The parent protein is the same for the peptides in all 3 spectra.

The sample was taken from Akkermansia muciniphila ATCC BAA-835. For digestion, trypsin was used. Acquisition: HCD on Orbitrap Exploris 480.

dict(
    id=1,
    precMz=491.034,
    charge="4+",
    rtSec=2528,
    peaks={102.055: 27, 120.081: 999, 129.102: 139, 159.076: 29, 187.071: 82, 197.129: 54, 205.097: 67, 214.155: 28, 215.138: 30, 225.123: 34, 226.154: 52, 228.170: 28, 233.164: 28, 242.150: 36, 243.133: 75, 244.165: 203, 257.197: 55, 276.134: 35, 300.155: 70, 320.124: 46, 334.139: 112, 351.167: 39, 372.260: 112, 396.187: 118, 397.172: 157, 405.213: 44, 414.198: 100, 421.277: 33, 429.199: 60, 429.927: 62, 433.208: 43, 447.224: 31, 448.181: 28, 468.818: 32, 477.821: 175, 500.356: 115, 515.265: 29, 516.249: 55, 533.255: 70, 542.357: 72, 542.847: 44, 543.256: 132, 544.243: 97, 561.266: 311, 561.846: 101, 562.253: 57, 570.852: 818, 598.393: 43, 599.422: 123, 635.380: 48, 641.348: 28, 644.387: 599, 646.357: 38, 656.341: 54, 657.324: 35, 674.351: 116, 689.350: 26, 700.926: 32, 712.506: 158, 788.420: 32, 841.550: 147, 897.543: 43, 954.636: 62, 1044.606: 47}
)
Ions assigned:
244.17,y2
372.26,y3
500.36,y4
599.42,y5
712.51,y6
841.55,y7
421.28,y7^2
954.64,y8
477.82,y8^2
570.85,y10^2
644.39,y11^2
429.93,y11^3
700.93,y12^2
242.15,b2
414.20,b4
561.27,b5
674.35,b6
129.10,y1-18
226.15,y2-18
468.82,y8-18^2
561.85,y10-18^2
635.38,y11-18^2
225.12,b2-17
396.19,b4-18
397.17,b4-17
543.26,b5-18
544.24,b5-17
656.34,b6-18
657.32,b6-17
214.16,a2
646.36,a6
159.08,internal GE-28
187.07,internal GE
205.10,internal FG
215.14,internal EL-28
228.17,internal VK
243.13,internal EL
257.20,internal KK
300.16,internal GEL
320.12,internal GDF
334.14,internal FGE
429.20,internal GELE
433.21,internal LGDF
447.22,internal LFGE
102.06,E immonium
120.08,F immonium
Proposed sequence: QLGDFLFGELELVKKPK (confidence 0.99)

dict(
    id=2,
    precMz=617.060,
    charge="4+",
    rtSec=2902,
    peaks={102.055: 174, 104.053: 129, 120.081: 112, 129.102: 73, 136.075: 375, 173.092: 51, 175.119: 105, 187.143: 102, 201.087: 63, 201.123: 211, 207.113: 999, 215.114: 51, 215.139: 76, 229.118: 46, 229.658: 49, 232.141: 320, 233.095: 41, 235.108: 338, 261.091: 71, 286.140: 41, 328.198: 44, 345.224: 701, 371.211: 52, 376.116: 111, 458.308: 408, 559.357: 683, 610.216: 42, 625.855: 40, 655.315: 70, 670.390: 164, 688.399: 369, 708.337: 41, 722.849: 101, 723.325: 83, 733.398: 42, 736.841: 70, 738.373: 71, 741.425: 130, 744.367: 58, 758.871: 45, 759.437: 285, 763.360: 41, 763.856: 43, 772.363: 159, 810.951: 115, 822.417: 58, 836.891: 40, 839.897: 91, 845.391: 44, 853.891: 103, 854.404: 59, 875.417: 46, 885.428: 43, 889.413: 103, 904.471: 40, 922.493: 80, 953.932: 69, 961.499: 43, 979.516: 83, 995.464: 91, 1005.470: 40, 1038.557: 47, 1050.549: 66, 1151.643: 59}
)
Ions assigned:
175.12,y1
232.14,y2
345.22,y3
458.31,y4
229.66,y4^2
559.36,y5
688.40,y6
759.44,y7
922.49,y8
979.52,y9
1050.55,y10
822.42,y15^2
744.37,y20^3
235.11,b2
610.22,b5
708.34,b12^2
772.36,b14^2
853.89,b15^2
889.41,b16^2
953.93,b17^2
215.11,y2-17
328.20,y3-17
670.39,y6-18
741.43,y7-18
371.21,y7-18^2
961.50,y9-18
763.36,b14-18^2
763.86,b14-17^2
845.39,b15-17^2
995.46,b18-18^2
207.11,a2
173.09,internal AE-28
187.14,internal TL-28
201.09,internal AE
201.12,internal DL-28
215.14,internal TL
229.12,internal DL
233.10,internal ME-28
261.09,internal ME
376.12,internal MED
102.06,E immonium
104.05,M immonium
120.08,F immonium
136.08,Y immonium
Proposed sequence: SFMEDLVHKAEQAGYAETLLGR (confidence 0.99)

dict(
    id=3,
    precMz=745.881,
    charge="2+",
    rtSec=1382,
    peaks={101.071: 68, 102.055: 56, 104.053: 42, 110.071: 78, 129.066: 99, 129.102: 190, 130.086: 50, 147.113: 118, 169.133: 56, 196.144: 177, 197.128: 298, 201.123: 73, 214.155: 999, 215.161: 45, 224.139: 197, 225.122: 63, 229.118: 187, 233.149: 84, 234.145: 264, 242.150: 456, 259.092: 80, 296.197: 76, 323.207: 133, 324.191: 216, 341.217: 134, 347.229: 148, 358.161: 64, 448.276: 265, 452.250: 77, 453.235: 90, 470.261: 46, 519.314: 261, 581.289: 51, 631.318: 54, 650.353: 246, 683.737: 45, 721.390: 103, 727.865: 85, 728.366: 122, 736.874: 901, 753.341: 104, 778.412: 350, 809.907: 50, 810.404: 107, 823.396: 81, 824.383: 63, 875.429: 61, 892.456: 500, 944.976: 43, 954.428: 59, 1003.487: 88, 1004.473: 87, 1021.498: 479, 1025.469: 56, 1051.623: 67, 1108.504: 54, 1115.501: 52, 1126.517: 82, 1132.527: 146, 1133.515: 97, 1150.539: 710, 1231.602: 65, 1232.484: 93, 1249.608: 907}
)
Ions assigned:
147.11,y1
234.15,y2
347.23,y3
448.28,y4
519.31,y5
650.35,y6
721.39,y7
778.41,y8
892.46,y9
1021.50,y10
1150.54,y11
1249.61,y12
242.15,b2
341.22,b3
470.26,b4
129.10,y1-18
130.09,y1-17
875.43,y9-17
1003.49,y10-18
1004.47,y10-17
1132.53,y11-18
1133.52,y11-17
1231.60,y12-18
224.14,b2-18
225.12,b2-17
323.21,b3-18
324.19,b3-17
452.25,b4-18
453.24,b4-17
581.29,b5-18
753.34,b7-17
823.40,b8-18
824.38,b8-17
954.43,b9-18
1025.47,b10-18
1126.52,b11-18
101.07,a1
214.16,a2
736.87,precursor-18^2
129.07,internal GA
201.12,internal LS
229.12,internal VE
259.09,internal EE
358.16,internal VEE
102.06,E immonium
104.05,M immonium
Proposed sequence: QIVEENGAMATLSK (confidence 0.99)

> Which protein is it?
DNA polymerase I (polA, B2UNN5).

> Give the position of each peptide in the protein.
QIVEENGAMATLSK (235-248), QLGDFLFGELELVKKPK (601-617), SFMEDLVHKAEQAGYAETLLGR (818-839).

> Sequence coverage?
53 of the 945 residues, or 6%.